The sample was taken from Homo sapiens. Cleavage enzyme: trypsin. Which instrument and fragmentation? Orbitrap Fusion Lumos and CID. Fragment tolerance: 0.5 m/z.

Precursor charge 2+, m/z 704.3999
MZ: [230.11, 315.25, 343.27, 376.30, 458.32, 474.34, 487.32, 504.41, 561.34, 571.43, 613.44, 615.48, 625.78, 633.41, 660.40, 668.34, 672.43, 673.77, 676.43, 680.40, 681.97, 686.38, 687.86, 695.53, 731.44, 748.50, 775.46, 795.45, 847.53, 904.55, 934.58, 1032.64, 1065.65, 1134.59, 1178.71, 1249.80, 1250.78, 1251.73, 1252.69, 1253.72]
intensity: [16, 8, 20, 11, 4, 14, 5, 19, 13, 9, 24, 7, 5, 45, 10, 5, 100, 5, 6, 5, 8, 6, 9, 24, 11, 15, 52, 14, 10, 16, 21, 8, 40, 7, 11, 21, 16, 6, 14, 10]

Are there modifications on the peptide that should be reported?
Yes, list a TMT 6/10/11-plex tag on the N-terminus and a TMT 6/10/11-plex tag on K8.

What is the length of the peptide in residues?
A total of 8 residues.

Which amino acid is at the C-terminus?
K, lysine.

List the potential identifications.
(tmt)-IMSVDEQK(tmt)
Confidence in the match: 0.99

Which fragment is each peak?
376.30 y1, 504.41 y2, 633.41 y3, 748.50 y4, 847.53 y5, 934.58 y6, 1065.65 y7, 343.27 b1, 474.34 b2, 561.34 b3, 660.40 b4, 775.46 b5, 904.55 b6, 1032.64 b7, 487.32 y2-NH3, 615.48 y3-H2O, 731.44 y4-NH3, 315.25 a1, 695.53 parent-H2O^2+

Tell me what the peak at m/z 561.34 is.
The ion at m/z 561.34 is b3, corresponding to the first 3 residues (IMS), charge 1+.